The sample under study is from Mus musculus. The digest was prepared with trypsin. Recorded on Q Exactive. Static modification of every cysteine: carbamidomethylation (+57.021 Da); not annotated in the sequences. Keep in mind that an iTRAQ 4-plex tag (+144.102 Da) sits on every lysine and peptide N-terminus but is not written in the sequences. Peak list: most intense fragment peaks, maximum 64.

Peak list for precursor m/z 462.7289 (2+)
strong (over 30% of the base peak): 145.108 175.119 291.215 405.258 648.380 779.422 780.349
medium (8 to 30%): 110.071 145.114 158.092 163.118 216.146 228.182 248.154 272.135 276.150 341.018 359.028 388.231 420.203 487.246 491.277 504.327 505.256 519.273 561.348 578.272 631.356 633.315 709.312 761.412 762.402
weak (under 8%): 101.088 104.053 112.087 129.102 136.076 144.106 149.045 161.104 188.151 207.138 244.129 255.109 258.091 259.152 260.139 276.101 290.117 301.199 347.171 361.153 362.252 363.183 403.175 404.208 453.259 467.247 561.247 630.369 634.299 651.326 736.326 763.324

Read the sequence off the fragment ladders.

The precursor at m/z 462.7289 with charge 2+ has a neutral mass of 923.443 Da.

With water plus a proton (19.018) as the starting point, the y ladder from the C-terminus reads:
y1 175.119: +156.101 = R
y3 420.203: +245.084 = possibly M + N (order not shown)
y5 578.272: +158.069 = possibly A + S, or G + T (order not shown)
y6 709.312: +131.040 = M
Spacing between the final y ion and MH+: 215.14 = A with the terminal +144.10

From the N-terminus, the b series, with one proton (1.007) as its origin:
b1 216.146: +215.139 = A with the terminal +144.10
b3 404.208: +188.062 = possibly G + M, or S + T (order not shown)
b4 505.256: +101.048 = T
Gap between the last b ion and the whole peptide (MH+, less water): 401.18 = residues left unassigned

From b 404.208, y 578.272 and the neutral mass: 57.02 = G

What the steps support is AMGT{245.084}R; they leave the rest open.

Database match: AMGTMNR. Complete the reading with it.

MN accounts for the 245.084 gap (calc. 245.083).
Calculated mass 923.444 Da; observed 923.443 Da.

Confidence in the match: confident
What each peak is: {"175.12": "y1 +R", "420.20": "y3 +MN", "578.27": "y5 +GT", "709.31": "y6 +M", "216.15": "b1 +A", "404.21": "b3 +MG", "505.26": "b4 +T", "158.09": "y1-NH3", "272.14": "y2-NH3", "403.18": "y3-NH3", "561.25": "y5-NH3", "487.25": "b4-H2O", "188.15": "a1", "104.05": "Imm-M", "112.09": "Imm-R-NH3", "145.11": "cleaved tag"}